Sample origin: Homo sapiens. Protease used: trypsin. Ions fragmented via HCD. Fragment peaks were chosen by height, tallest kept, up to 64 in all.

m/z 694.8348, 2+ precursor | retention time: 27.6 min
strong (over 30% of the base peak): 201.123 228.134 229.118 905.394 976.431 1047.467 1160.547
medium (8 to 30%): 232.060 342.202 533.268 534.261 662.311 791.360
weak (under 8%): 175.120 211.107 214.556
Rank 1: VQ(+0.98)IAANEETQER [0.99]
Mods: deamidation on Q2 | Theoretical neutral mass: 1387.6579 Da | Intensity explained: 90% | Backbone bonds with an ion: 8 of 11 | Protein's organism: Homo sapiens | Order not shown by the fragments: V1-Q2, T9-E11
Interpreted peaks: {"175.120": "y1", "201.123": "a2", "211.107": "b2-H2O", "229.118": "b2", "342.202": "b3", "533.268": "y4", "662.311": "y5", "791.360": "y6", "905.394": "y7", "976.431": "y8", "1047.467": "y9", "1160.547": "y10"}